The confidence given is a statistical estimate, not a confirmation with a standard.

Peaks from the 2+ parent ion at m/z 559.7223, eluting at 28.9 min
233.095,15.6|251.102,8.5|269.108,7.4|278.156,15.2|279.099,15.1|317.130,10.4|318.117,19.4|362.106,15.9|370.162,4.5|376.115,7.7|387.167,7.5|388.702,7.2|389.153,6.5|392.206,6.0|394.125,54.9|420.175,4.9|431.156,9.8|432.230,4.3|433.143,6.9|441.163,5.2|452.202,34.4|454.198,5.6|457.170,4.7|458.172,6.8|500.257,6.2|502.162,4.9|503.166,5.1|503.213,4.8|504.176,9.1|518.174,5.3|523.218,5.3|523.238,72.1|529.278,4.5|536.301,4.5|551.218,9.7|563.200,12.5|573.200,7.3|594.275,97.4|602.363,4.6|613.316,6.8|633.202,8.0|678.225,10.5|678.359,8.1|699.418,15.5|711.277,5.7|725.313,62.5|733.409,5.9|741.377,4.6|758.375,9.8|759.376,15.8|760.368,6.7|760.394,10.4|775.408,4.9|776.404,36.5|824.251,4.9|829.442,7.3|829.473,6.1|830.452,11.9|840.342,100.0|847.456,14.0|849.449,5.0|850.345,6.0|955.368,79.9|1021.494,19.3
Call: YDDMAAC[Propionamide]MK
Confidence: very strong
Chemical formula: C45H71N11O16S3
Monoisotopic mass: 1117.4242 Da
Mass error: +5.2 ppm
Share of listed intensity explained: 56%
Bonds covered: 7 of 8
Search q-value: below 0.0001
Species: Homo sapiens
Peak annotations:
| m/z | ion |
|---|---|
| 840.342 | y7 |
| 594.275 | y5 |
| 955.368 | y8 |
| 523.238 | y4 |
| 725.313 | y6 |
| 394.125 | b3 |
| 452.202 | y3 |
| 278.156 | y2 |
| 279.099 | b2 |
| 317.130 | internal-AAC[Propionamide] |
| 251.102 | a2 |
| 376.115 | b3-H2O |

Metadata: organism=Homo sapiens. Sample conditions: material: cerebral cortex; clinical group: chronic traumatic encephalopathy; extract: sarkosyl-insoluble fraction. The proteins were cleaved with trypsin. For these measurements the instrument was timsTOF Pro.